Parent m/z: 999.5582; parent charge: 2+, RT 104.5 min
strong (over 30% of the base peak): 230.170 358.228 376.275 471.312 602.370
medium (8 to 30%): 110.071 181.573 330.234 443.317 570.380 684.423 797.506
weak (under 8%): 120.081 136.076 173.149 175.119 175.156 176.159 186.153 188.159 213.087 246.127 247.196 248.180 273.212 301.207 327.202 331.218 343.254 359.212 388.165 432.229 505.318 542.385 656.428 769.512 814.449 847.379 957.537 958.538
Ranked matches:
1. (tmt)-QLVNIC(cam)INPDPEK(tmt) | 99%
PTMs: a TMT 6/10/11-plex tag on the N-terminus, carbamidomethylation on C6 and a TMT 6/10/11-plex tag on K13 | Molecular formula: C82[13C]8H150N20[15N]2O26S | Calculated monoisotopic mass: 1997.1021 Da | Precursor error: -0.1 ppm | Species: Mus musculus | Precursor neutral mass: 1997.102 Da | Residues whose order the peaks leave open: I7-N8, P9-D10
Ion assignments: {"y1+": 376.275, "y2+": 505.318, "y3+": 602.370, "y5+": 814.449, "b1+": 358.228, "b2+": 471.312, "b3+": 570.380, "b4+": 684.423, "b5+": 797.506, "b6+": 957.537, "a1+": 330.234, "a2+": 443.317, "a3+": 542.385, "a4+": 656.428, "a5+": 769.512, "internal PD": 213.087, "internal LVN": 327.202, "internal NIC(cam)": 388.165, "tag ion": 230.170, "b6+ isotope": 958.538}

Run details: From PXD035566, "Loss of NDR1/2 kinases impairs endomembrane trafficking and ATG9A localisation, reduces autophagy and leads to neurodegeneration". The origin of the sample is Mus musculus. Experimental condition: strain: C57BL/6J background; material: hippocampus; time: postnatal day 20; extract: total proteome (phospho-enrichment flow-through), high-pH reversed-phase fraction; tmt mix: 5 control and 5 Ndr1/2 double knockout hippocampi; fraction: high-pH fraction 4. The digesting enzyme was trypsin. Instrument: Orbitrap Eclipse, HCD.